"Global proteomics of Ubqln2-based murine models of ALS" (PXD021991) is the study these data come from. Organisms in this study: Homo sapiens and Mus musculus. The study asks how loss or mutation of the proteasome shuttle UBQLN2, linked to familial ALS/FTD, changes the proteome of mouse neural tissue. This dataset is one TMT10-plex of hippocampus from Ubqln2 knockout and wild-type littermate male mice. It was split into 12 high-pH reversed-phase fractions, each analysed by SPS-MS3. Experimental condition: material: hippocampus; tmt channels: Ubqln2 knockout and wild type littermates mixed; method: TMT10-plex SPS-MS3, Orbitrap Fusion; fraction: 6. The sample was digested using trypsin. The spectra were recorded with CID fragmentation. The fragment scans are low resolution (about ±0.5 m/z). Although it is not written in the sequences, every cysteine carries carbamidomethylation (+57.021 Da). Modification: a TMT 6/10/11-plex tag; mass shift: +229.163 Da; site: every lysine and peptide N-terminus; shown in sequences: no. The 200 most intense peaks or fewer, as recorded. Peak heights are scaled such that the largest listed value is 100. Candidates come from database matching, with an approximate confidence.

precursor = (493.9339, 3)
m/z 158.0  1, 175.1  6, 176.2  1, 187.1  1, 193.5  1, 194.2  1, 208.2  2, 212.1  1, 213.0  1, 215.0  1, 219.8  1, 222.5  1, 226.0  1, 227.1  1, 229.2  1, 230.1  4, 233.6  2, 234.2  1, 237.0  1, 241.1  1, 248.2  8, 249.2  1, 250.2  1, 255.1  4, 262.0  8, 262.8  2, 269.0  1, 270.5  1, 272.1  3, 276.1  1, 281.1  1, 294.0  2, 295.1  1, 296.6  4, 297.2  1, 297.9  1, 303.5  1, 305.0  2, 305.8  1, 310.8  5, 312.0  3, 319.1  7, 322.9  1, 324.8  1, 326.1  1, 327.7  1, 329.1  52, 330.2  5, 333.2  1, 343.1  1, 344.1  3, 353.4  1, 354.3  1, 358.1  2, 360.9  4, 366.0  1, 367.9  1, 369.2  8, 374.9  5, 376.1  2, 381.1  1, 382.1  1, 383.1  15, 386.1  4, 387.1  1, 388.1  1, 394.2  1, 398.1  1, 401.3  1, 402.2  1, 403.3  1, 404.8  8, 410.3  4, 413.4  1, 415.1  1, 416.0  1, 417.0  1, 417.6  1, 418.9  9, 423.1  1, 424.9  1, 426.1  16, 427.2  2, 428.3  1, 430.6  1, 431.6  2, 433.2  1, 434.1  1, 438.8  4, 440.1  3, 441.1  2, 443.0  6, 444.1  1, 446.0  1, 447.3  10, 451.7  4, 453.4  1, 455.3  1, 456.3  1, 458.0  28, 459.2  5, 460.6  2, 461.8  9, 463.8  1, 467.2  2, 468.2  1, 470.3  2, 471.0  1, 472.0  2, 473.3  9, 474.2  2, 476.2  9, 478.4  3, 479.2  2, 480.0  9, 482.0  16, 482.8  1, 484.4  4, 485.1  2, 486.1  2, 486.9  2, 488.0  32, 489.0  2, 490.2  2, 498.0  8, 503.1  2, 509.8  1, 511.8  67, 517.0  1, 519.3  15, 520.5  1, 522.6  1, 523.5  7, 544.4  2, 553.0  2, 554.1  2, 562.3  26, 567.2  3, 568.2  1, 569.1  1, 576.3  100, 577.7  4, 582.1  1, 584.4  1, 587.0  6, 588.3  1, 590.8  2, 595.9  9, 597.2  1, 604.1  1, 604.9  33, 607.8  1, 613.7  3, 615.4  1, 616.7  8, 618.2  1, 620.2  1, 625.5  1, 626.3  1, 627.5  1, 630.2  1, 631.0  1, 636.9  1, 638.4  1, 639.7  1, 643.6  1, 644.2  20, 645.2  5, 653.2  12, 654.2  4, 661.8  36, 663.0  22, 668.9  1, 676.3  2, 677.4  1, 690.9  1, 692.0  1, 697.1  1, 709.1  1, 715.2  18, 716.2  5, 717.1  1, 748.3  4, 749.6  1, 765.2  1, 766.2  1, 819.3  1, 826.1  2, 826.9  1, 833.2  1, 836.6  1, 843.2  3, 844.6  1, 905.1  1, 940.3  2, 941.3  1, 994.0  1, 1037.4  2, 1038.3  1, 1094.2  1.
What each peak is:
ion	m/z
y(1)	175.1
y(2)	272.1
y(3)	329.1
y(4)	458.0
y(5)	587.0
y(6)	644.2
y(7)	715.2
y(8)	843.2
y(9)	940.3
y(10)++	519.3
b(1)	386.1
b(2)	443.0
b(5)++	383.1
b(6)++	418.9
b(7)++	447.3
b(8)++	511.8
b(9)++	576.3
b(10)++	604.9
b(11)++	653.2
y(4)-H2O	440.1
y(9)-H2O++	461.8
b(2)-NH3	426.1
b(10)-H2O++	595.9
p-H2O+++	488.0
b(1) 13C	387.1
b(2)-NH3 13C	427.2
b(2) 13C	444.1
y(4) 13C	459.2
y(6) 13C	645.2
y(7) 13C	716.2
y(9) 13C	941.3
Matches:
- RGPPQAGEEGPR (0.99)
Theoretical neutral mass: 1478.7793 Da | Precursor mass error: +0.4 ppm | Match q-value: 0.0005 | Taxon: Mus musculus